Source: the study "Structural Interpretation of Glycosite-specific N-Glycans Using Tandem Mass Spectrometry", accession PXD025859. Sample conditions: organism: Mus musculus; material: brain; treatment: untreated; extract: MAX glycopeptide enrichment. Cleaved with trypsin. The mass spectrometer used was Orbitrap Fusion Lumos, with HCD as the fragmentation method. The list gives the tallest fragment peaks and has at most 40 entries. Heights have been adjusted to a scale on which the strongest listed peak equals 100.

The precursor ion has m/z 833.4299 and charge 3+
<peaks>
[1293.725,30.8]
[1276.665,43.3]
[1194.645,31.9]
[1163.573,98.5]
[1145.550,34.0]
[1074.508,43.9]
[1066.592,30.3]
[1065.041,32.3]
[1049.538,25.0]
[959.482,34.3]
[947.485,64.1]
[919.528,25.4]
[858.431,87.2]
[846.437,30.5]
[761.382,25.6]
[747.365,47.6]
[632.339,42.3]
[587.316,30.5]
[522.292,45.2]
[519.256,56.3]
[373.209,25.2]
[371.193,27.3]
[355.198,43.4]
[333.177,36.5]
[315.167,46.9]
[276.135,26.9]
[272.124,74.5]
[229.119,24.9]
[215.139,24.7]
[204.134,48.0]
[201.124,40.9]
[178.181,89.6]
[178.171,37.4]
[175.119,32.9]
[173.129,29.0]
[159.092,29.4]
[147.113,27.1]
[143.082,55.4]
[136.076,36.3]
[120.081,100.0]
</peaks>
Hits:
  AAEVYGVRTTDIFQTVDLWEGK 99%
Modified residues: none; Formula: C113H172N28O36; Mass error: +7.6 ppm; Explained intensity: 59%; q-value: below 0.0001; Measured neutral mass: 2497.268 Da; Order not shown by the fragments: Y5-R8, T10-D11, F13-V16
What each peak is: Imm-F = 120.081, Imm-Y = 136.076, b2 = 143.082, y1 = 147.113, Imm-W = 159.092, TV-CO internal = 173.129, TV internal = 201.124, y2 = 204.134, EV internal = 229.119, b3 = 272.124, FQ internal = 276.135, y3-H2O = 315.167, y3 = 333.177, b4 = 371.193, y4 = 519.256, y5 = 632.339, y6 = 747.365, b8 = 846.437, b9 = 947.485, b11-H2O = 1145.550, b11 = 1163.573, b12 = 1276.665